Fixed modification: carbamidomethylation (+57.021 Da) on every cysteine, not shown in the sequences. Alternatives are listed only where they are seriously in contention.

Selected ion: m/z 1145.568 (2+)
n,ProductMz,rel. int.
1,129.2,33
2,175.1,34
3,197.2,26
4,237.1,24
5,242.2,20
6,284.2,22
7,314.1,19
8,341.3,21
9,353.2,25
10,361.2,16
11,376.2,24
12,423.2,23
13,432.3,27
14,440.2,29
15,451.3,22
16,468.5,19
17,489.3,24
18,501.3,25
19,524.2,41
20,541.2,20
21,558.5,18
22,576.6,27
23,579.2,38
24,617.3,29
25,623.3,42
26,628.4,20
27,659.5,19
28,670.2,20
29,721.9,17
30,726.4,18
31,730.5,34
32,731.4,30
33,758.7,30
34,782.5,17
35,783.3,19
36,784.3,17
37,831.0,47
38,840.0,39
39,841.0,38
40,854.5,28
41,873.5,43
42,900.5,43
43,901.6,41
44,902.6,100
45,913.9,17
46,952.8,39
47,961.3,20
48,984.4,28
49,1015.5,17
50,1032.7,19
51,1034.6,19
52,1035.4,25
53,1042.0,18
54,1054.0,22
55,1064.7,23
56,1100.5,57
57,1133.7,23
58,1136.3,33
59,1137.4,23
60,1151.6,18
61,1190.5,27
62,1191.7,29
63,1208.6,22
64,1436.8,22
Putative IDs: {"ILSHQFGAPMYGDDVATLQAR": 0.99}
Elemental formula: C101H156N28O31S | Intensity explained: 29% | Bond coverage: 13 of 20 | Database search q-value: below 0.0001 | Precursor neutral mass: 2289.121 Da | Residues whose order the peaks leave open: G7-A8, P9-M10, G12-D13, A16-T17, L18-A20
Interpreted peaks: 175.1: y1; 314.1: b3; 423.2: a4; 451.3: b4; 579.2: b5; 623.3: b11^2; 659.5: y6; 726.4: b6; 758.7: y7; 854.5: b8; 873.5: y8; 902.6: b17^2; 1032.7: y19^2; 1136.3: precursor-H2O^2; 1208.6: y11; 1436.8: y13

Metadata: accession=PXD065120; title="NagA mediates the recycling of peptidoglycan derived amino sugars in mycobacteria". The sample comes from Mycolicibacterium smegmatis. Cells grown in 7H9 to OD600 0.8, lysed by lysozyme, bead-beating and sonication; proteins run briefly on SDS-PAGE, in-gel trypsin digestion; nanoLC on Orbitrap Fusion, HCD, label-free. Experimental condition: material: whole cells; medium: Middlebrook 7H9; time: mid-exponential phase (OD600 0.8); genotype: wild type. Proteins were cut into peptides with trypsin. Recorded on Orbitrap Fusion. Fragments were measured at unit resolution, so match them within 0.5 m/z.